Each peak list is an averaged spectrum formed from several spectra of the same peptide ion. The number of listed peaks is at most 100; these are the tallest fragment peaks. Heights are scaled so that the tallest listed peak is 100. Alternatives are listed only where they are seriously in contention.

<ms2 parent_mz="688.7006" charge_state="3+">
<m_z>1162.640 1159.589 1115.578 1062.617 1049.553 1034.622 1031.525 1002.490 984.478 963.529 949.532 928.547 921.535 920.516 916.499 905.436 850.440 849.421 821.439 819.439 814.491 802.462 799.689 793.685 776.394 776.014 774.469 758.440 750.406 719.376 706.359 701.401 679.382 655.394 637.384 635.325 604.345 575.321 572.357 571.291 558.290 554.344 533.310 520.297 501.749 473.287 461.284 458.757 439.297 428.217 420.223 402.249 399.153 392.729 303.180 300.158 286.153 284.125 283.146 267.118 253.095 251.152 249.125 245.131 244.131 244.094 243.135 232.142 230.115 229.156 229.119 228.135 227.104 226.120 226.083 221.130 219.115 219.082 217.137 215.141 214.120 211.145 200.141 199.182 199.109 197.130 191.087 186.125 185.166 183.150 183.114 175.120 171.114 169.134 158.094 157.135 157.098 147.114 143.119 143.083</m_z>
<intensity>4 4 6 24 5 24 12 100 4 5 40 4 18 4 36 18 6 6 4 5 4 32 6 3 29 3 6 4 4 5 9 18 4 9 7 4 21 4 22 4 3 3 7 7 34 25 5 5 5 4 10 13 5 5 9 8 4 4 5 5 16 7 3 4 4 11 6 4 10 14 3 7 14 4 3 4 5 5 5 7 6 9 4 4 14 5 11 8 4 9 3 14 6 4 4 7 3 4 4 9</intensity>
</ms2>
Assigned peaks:
175.120 y1
420.223 y4
533.310 y5
604.345 y6
719.376 y7
776.394 y8
905.436 y9
1002.490 y10
501.749 y10 2+
1115.578 y11
558.290 y11 2+
554.344 b6
655.394 b7
802.462 b8
949.532 b9
1062.617 b10
158.094 y1-NH3
984.478 y10-H2O
637.384 b7-H2O
392.729 b8-H2O 2+
774.469 a8
921.535 a9
1034.622 a10
143.119 int. LG-CO
157.098 int. GV
171.114 int. LG
183.150 int. LP-CO
199.109 int. PE-CO
211.145 int. LP
221.130 int. TF-CO
227.104 int. PE
244.094 int. GDA
249.125 int. TF
284.125 int. PEG
300.158 int. DAI
399.153 int. PEGD
Top candidate: GRALGVTFFLPEGDAISASR [99%]
Modifications: none; Chemical formula: C92H146N26O28; Share of listed intensity explained: 54%

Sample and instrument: organism=Escherichia coli. Fragmentation mode: HCD.